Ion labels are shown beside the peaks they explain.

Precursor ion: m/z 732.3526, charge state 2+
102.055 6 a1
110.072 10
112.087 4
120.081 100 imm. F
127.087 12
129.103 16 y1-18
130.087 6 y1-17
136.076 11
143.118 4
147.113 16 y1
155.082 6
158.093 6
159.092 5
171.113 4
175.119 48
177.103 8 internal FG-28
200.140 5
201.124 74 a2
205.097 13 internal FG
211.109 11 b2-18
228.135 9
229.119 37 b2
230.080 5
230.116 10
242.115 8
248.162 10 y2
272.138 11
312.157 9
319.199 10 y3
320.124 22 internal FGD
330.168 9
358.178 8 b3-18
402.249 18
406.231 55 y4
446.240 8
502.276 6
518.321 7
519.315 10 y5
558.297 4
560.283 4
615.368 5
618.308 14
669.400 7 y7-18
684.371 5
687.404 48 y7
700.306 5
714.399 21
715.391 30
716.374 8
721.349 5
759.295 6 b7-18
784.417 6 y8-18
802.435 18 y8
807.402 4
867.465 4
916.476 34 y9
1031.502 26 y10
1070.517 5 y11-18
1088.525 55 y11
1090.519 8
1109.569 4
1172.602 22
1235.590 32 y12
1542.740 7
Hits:
* EVFGDNS[Formyl]PAISATK (90%)
Mods: formylation on S7; Calculated mass: 1462.6940 Da; Precursor error: -2.3 ppm; Explained intensity: 63%; Bond coverage: 11 of 13; Stretches of unproven order: E1-V2, P8-A9

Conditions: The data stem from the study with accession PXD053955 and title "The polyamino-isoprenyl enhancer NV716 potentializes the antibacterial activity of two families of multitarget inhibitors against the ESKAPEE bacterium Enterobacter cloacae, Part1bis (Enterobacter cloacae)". The biological material was derived from Enterobacter cloacae. Sample details: strain: ATCC 23355; material: cell lysate; extract: streptavidin enrichment of click-labelled proteins. Proteolytic enzyme: trypsin. The mass spectrometer was Q Exactive Plus. Charge deconvolution was applied to those fragments whose charge was readable.